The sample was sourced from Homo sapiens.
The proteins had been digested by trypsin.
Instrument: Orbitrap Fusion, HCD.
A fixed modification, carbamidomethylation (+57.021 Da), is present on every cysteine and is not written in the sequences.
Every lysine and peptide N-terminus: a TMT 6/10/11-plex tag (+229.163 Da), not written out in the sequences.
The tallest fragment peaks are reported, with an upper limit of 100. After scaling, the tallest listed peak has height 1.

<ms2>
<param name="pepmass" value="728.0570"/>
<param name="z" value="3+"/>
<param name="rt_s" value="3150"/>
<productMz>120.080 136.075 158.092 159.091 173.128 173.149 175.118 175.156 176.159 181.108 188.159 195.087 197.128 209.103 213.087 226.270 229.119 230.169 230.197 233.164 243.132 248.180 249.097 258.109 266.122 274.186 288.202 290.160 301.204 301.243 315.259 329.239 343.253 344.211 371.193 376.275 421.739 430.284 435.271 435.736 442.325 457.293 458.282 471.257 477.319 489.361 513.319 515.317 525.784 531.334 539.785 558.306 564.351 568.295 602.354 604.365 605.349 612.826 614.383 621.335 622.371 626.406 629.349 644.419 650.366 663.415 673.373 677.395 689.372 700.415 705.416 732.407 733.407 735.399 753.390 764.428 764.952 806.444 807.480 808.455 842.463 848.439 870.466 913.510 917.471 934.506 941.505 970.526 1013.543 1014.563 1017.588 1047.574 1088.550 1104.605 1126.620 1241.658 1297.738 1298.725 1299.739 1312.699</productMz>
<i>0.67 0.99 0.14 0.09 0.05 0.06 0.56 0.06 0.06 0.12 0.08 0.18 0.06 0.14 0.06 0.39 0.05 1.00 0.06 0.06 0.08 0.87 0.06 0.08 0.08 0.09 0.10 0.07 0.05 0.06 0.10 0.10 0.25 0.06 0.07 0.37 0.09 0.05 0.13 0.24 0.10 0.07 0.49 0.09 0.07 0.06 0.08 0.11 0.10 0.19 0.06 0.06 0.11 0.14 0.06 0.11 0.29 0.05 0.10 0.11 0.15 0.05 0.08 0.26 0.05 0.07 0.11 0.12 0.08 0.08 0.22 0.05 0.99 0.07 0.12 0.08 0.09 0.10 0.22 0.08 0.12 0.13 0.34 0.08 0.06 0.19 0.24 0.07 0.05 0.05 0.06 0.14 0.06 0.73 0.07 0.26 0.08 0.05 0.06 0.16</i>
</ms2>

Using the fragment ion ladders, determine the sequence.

The precursor at m/z 728.0570 with charge 3+ has a neutral mass of 2181.149 Da.

From the C-terminus, the y series, with water plus one proton (19.018) as its origin:
y1 175.118: +156.100 = R
y2 288.202: +113.084 = L/I
y3 435.271: +147.069 = F
y5 677.395: +242.124 = possibly E + L/I
y6 806.444: +129.049 = E
y7 934.506: +128.062 = Q
y8 1047.574: +113.068 = L/I
y9 1104.605: +57.031 = G
y10 1241.658: +137.053 = H
y11 1312.699: +71.041 = A
Last y ion to MH+: 869.46 = residues not identified by this step

With a proton (1.007) as the starting point, the b ladder from the N-terminus reads:
b1 343.253: +342.246 = L/I with the terminal +229.16
b2 458.282: +115.029 = D
b3 605.349: +147.067 = F
b4 733.407: +128.058 = Q
b5 870.466: +137.059 = H
b6 941.505: +71.039 = A

What the steps support is LDFQHAHGLQE[242.124 Da]FLR; they leave the rest open. L is written for L/I.

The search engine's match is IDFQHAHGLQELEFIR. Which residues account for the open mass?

LE accounts for the 242.124 gap (calc. 242.127).
The peptide's calculated mass is 2181.153 Da.

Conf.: 99%
Labelled peaks:
120.08 imm(F)
158.09 y1-NH3
175.12 y1
181.11 int. HA-CO
195.09 int. HG
209.10 int. HA
230.17 intact tag
243.13 int. EL
258.11 int. QE
266.12 int. QH
288.20 y2
315.26 a1
343.25 b1
371.19 int. LQE
430.28 a2
435.27 y3
435.74 b5^2
458.28 b2
471.26 b6^2
539.79 b7^2
568.30 b8^2
605.35 b3
612.83 y10-NH3^2
621.34 y10^2
677.40 y5
705.42 a4
733.41 b4
753.39 b11^2
806.44 y6
870.47 b5
913.51 a6
917.47 y7-NH3
934.51 y7
941.51 b6
1047.57 y8
1104.61 y9
1241.66 y10
1312.70 y11